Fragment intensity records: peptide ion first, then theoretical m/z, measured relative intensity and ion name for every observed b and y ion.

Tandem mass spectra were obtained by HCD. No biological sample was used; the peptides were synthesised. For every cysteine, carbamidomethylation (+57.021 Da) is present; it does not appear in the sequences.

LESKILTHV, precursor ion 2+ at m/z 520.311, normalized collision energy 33
926.5306 / 0.26 (y8)
797.4880 / 1.00 (y7)
785.4767 / 0.27 (b7)
710.4559 / 0.14 (y6)
684.4291 / 0.08 (b6)
582.3610 / 0.62 (y5)
571.3450 / 0.15 (b5)
469.2769 / 0.35 (y4)
463.7689 / 0.22 (y8^2)
461.7715 / 0.13 (b8^2)
458.2609 / 0.10 (b4)
399.2476 / 0.38 (y7^2)
356.1928 / 0.47 (y3)
355.7316 / 0.06 (y6^2)
255.1452 / 0.64 (y2)
243.1339 / 0.76 (b2)
118.0863 / 0.11 (y1)

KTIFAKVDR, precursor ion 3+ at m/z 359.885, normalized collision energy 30
848.4988 / 0.02 (y7)
735.4148 / 1.00 (y6)
588.3464 / 0.65 (y5)
517.3093 / 0.50 (y4)
490.3024 / 0.04 (b4)
475.2769 / 0.32 (y8^2)
424.7531 / 0.20 (y7^2)
389.2143 / 0.97 (y3)
368.2110 / 0.74 (y6^2)
343.2340 / 0.05 (b3)
294.6768 / 0.12 (y5^2)
290.1459 / 0.29 (y2)
259.1583 / 0.10 (y4^2)
230.1499 / 0.03 (b2)
195.1108 / 0.04 (y3^2)
175.1190 / 0.48 (y1)

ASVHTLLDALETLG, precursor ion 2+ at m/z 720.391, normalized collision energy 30
1251.6580 / 0.13 (b12)
1150.6102 / 0.24 (b11)
1021.5677 / 0.46 (b10)
908.4836 / 1.00 (b9)
837.4465 / 0.32 (b8)
722.4196 / 0.17 (b7)
626.3326 / 0.14 (b12^2)
609.3355 / 0.11 (b6)
603.3348 / 0.04 (y6)
575.8088 / 0.09 (b11^2)
511.2875 / 0.17 (b10^2)
496.2514 / 0.07 (b5)
454.7455 / 0.30 (b9^2)
395.2037 / 0.10 (b4)
290.1711 / 0.10 (y3)
189.1234 / 0.39 (y2)

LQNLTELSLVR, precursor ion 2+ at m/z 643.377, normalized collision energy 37
1172.6633 / 0.03 (y10)
1044.6047 / 1.00 (y9)
930.5618 / 0.28 (y8)
817.4778 / 0.77 (y7)
716.4301 / 0.33 (y6)
587.3875 / 0.31 (y5)
474.3035 / 0.18 (y4)
469.2769 / 0.02 (b4)
387.2714 / 0.05 (y3)
356.1928 / 0.27 (b3)
274.1874 / 0.06 (y2)
242.1499 / 0.53 (b2)
175.1190 / 0.21 (y1)

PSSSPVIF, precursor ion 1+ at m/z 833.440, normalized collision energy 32
668.3614 / 0.62 (b7)
555.2773 / 1.00 (b6)
475.2915 / 0.85 (y4)
456.2089 / 0.46 (b5)
359.1561 / 0.63 (b4)
279.1703 / 0.53 (y2)
272.1241 / 0.25 (b3)
185.0921 / 0.28 (b2)

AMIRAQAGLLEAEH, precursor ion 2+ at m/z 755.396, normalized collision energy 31
1354.7147 / 0.43 (b13)
1225.6721 / 0.13 (b12)
1154.6350 / 0.21 (b11)
1038.5215 / 0.02 (y10)
1025.5924 / 0.12 (b10)
912.5084 / 0.19 (b9)
839.4258 / 0.03 (y8)
799.4243 / 0.07 (b8)
768.3887 / 0.03 (y7)
742.4028 / 0.05 (b7)
671.3657 / 0.04 (b6)
654.3569 / 0.02 (y12^2)
613.3397 / 0.02 (b12^2)
598.2831 / 0.06 (y5)
577.8212 / 0.07 (b11^2)
543.3072 / 0.02 (b5)
513.2999 / 0.05 (b10^2)
485.1991 / 0.10 (y4)
472.2701 / 0.04 (b4)
456.7578 / 0.07 (b9^2)
400.2158 / 0.02 (b8^2)
356.1565 / 0.19 (y3)
285.1194 / 0.17 (y2)
203.0849 / 0.02 (b2)
156.0768 / 1.00 (y1)

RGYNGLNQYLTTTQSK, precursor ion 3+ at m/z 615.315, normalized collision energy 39
1066.5065 / 0.13 (b9)
941.4938 / 0.13 (y8)
903.4431 / 0.34 (b8)
778.4305 / 0.25 (y7)
775.3846 / 0.45 (b7)
665.3464 / 0.48 (y6)
661.3416 / 0.65 (b6)
564.2988 / 0.28 (y5)
548.2576 / 1.00 (b5)
491.2361 / 0.17 (b4)
463.2511 / 0.20 (y4)
452.2252 / 0.14 (b8^2)
377.1932 / 0.13 (b3)
362.2034 / 0.16 (y3)
246.1217 / 0.13 (b4^2)
234.1448 / 0.27 (y2)
147.1128 / 0.64 (y1)

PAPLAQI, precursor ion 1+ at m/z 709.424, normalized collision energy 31
612.3715 / 0.09 (y6)
578.3297 / 0.17 (b6)
541.3344 / 1.00 (y5)
450.2711 / 0.38 (b5)
444.2816 / 0.03 (y4)
379.2340 / 0.29 (b4)
331.1976 / 0.15 (y3)
266.1499 / 0.21 (b3)
260.1605 / 0.14 (y2)
169.0972 / 0.22 (b2)